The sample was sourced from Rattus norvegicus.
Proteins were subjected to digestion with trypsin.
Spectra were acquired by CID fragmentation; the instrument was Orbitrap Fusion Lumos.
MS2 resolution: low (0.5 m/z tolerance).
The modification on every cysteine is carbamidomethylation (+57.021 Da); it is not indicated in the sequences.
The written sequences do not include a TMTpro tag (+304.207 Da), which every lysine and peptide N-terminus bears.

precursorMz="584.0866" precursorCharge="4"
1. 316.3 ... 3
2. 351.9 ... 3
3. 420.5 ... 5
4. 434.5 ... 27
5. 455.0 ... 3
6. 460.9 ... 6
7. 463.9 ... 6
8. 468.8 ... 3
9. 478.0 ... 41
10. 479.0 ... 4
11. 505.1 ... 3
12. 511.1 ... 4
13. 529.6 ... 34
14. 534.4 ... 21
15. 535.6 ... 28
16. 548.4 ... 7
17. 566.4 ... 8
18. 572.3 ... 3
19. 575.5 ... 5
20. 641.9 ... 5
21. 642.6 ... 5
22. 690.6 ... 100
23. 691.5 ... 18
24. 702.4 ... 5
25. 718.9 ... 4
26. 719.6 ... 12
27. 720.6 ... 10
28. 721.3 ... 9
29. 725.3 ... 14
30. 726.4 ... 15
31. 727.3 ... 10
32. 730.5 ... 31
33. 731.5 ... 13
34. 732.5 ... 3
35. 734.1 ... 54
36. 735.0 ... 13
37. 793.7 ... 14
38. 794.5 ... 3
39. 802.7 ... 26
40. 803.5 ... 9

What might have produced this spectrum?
{"TQPVHSPPPREPSAPK": "confident, 99%"}

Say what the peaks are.
434.5: b5²⁺, 478.0: b6²⁺, 534.4: b2, 535.6: y12³⁺, 548.4: y2, 641.9: y9²⁺, 690.6: y10²⁺, 730.5: b4, 731.5: b4+i, 734.1: y11²⁺, 793.7: y12-H2O²⁺, 802.7: y12²⁺

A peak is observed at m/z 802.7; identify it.
The ion at m/z 802.7 is y12²⁺, corresponding to the last 12 residues (HSPPPREPSAPK), charge 2+.

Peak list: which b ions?
b2, b4, b5 and b6.

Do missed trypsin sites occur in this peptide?
Cleavage was missed after R10, for a total of 1.